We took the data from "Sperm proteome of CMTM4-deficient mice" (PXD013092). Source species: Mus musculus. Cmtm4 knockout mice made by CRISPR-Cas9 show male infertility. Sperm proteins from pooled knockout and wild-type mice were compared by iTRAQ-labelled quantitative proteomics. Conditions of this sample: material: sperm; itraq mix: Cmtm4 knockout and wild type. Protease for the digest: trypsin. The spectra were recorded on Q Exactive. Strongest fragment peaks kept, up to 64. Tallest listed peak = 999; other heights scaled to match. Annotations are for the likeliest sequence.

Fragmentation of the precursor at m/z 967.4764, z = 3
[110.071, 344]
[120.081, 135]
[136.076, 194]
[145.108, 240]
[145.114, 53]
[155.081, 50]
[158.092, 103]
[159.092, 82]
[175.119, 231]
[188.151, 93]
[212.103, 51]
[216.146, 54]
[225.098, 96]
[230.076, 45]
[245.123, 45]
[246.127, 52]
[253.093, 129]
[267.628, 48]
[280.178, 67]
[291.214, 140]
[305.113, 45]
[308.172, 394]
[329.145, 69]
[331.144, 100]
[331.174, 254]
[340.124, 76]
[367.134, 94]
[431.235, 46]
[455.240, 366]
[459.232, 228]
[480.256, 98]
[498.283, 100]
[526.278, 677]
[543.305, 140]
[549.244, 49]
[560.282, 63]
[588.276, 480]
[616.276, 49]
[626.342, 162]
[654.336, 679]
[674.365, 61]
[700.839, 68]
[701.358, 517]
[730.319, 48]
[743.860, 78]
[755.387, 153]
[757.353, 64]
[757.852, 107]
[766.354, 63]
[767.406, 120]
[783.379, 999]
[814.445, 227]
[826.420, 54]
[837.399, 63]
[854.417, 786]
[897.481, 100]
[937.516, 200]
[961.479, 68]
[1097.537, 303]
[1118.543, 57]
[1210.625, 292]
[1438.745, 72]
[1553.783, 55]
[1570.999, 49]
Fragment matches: 110.071 imm. H | 120.081 imm. F | 136.076 imm. Y | 145.108 cleaved tag | 158.092 y1-NH3+ | 175.119 y1+ | 188.151 a1+ | 216.146 b1+ | 245.123 y2-NH3+ | 331.144 int IC[Carbamidomethyl]G | 331.174 b2+ | 340.124 int SHD | 367.134 int HDN | 431.235 a3+ | 459.232 b3+ | 480.256 y4+ | 560.282 a4+ | 588.276 b4+ | 701.358 b5+ | 767.406 y7+ | 814.445 b6+ | 897.481 b7-CH4SO+ | 937.516 y9+ | 961.479 b7+ | 1097.537 y10+ | 1210.625 y11+
Suggested sequence: [iTRAQ4plex]-ADQELLM[Oxidation]YSHDNIIC[Carbamidomethyl]GITSVAFSR
Estimated confidence: very strong, 99%
Other possibilities: none found
Modified residues: an iTRAQ 4-plex tag on the N-terminus, oxidation on M7 and carbamidomethylation on C15 | Elemental formula: C122[13C]3H198N33[15N]O41S2 | Calculated monoisotopic mass: 2899.3966 Da | Explained intensity: 43% | Cleavages seen: 13 of 23 | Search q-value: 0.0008 | Protein: Guanine nucleotide-binding protein G(I)/G(S)/G(T) subunit beta-2 (Gnb2, P62880) | Location: 257-280 | Organism: Mus musculus